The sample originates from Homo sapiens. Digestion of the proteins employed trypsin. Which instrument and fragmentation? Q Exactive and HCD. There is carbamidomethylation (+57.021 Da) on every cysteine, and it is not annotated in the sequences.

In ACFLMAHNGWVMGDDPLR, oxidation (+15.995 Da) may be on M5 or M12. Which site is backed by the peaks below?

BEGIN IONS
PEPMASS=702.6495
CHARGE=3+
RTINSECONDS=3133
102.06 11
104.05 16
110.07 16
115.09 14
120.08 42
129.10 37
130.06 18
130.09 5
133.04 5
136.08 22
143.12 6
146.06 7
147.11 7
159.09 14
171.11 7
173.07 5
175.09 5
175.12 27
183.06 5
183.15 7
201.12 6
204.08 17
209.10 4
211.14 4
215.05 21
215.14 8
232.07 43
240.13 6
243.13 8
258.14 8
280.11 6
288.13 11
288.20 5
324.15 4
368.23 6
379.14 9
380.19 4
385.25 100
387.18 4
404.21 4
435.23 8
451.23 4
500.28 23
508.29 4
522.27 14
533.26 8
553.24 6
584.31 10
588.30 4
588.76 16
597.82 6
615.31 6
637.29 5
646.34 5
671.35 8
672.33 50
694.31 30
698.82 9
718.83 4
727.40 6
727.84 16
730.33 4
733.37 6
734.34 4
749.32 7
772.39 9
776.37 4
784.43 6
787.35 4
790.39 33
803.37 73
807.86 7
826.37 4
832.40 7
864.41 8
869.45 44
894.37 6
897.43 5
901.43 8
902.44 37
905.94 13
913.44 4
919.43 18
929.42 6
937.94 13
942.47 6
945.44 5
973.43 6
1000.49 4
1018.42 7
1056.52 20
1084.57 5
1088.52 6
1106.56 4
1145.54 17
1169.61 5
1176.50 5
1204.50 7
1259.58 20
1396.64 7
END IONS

ion(s): y_7 at 803.37, y_8 at 902.44 and y_11 at 1259.58 | fits: M5 | does not fit: M12. The modification resides on M5; written in full, ACFLM[Oxidation]AHNGWVMGDDPLR.

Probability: 99%
Assignments:
- 175.12: y_1
- 288.20: y_2
- 385.25: y_3
- 500.28: y_4
- 615.31: y_5
- 672.33: y_6
- 803.37: y_7
- 902.44: y_8
- 1088.52: y_9
- 1145.54: y_10
- 1259.58: y_11
- 1396.64: y_12
- 698.82: y_12++
- 734.34: y_13++
- 807.86: y_14++
- 864.41: y_15++
- 937.94: y_16++
- 232.07: b_2
- 379.14: b_3
- 1018.42: b_9
- 1204.50: b_10
- 368.23: y_3-NH3
- 832.40: y_15-CH4SO++
- 905.94: y_16-CH4SO++
- 929.42: y_16-NH3++
- 204.08: a_2
- 1176.50: a_10
- 183.15: int PL-CO
- 209.10: int AH
- 211.14: int PL
- 104.05: imm M
- 110.07: imm H
- 120.08: imm F
- 133.04: imm C(cam)
- 159.09: imm W